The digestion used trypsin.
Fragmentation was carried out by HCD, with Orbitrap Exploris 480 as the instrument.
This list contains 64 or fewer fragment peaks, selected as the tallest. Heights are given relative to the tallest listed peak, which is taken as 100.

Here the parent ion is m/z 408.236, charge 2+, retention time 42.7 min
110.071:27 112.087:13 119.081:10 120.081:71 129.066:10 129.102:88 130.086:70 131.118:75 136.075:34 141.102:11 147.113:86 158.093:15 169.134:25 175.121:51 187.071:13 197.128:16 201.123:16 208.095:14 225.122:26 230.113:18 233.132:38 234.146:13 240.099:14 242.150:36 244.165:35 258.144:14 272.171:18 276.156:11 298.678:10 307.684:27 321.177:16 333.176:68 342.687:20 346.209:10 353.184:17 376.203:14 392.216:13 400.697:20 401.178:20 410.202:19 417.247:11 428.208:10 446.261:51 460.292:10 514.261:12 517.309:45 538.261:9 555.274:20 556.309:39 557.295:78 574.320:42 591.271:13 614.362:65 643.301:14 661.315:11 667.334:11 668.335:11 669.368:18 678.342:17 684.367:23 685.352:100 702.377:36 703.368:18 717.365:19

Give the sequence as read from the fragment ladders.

For precursor m/z 408.236 and charge 2+: neutral mass 814.457 Da.

From a start of water plus a proton (19.018), the y ions read from the C-terminal end:
y1 147.113: +128.095 = K
y2 276.156: +129.043 = E
y3 333.176: +57.020 = G
y4 446.261: +113.085 = L/I
y5 574.320: +128.059 = Q
y6 702.377: +128.057 = Q
Delta (MH+ - last y): 113.09 = L/I

The assignment is LQQLGEK, and calculation gives its mass as 814.455 Da. Note that the steps do not separate L from I.

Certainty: 0.99
Ion assignments: {"y6-NH3": 685.352, "y1-H2O": 129.102, "y1": 147.113, "y5-NH3": 557.295, "y1-NH3": 130.086, "y3": 333.176, "y4": 446.261, "y5": 574.320, "y5-H2O": 556.309, "b2": 242.150, "y6": 702.377, "b2-NH3": 225.122, "y6-H2O": 684.367, "y6-H2O++": 342.687, "b3-NH3": 353.184, "y2-H2O": 258.144, "internal-GE": 187.071, "y2": 276.156}